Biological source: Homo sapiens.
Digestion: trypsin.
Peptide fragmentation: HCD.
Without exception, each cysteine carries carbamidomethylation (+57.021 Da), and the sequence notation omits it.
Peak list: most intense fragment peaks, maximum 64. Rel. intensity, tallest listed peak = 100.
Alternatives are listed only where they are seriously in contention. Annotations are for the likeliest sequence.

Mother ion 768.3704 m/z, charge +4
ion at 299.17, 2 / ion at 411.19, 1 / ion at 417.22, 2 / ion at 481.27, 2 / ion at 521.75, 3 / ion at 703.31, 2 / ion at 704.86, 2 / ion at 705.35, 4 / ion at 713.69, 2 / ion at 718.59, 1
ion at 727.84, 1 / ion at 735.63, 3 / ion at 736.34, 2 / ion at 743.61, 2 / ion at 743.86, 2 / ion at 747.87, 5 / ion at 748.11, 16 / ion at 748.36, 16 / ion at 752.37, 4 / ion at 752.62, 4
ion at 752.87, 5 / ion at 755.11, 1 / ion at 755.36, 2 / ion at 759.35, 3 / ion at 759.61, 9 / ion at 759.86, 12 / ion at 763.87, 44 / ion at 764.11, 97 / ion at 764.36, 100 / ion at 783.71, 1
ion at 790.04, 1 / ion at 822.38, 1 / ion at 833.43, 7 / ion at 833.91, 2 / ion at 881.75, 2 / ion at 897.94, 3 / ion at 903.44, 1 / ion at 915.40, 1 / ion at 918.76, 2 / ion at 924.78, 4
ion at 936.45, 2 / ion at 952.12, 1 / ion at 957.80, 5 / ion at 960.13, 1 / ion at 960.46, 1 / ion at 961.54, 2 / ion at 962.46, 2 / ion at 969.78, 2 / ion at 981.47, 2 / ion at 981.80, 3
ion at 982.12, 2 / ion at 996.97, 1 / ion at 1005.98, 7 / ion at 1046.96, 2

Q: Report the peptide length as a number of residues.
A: 27 residues in total.

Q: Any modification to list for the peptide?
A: Yes; oxidation on M5.

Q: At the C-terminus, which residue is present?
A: The residue is lysine (K).

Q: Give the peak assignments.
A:
705.35	y6
833.43	y7 +K
417.22	y7²⁺
961.54	y8 +K
481.27	y8²⁺
704.86	y13²⁺
897.94	y16²⁺ +EEQ
962.46	y17²⁺ +E
1005.98	y18²⁺ +S
713.69	y19³⁺ +K
790.04	y21³⁺ +ND
881.75	y23³⁺ +M[+15.9949]K
924.78	y24³⁺ +E
957.80	y25³⁺ +V
718.59	y25⁴⁺
981.47	y26³⁺ +A
299.17	b3 +QAV
703.31	b12²⁺
996.97	y18-H2O²⁺
411.19	b4-NH3
915.40	b8-NH3
521.75	b9-H2O²⁺
1046.96	b19-NH3²⁺
752.37	parent-CH4SO⁴⁺
763.87	parent-H2O⁴⁺
764.11	parent-NH3⁴⁺
752.62	parent-CH4SO⁴⁺ isotope
752.87	parent-CH4SO⁴⁺ 2nd isotope
764.36	parent-NH3⁴⁺ isotope
981.80	y26³⁺ isotope

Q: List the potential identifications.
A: QAVEM[+15.9949]KNDKSEEEQSSSSVKKDETNVK
Estimated confidence: very high, 99%
Other contenders: nothing close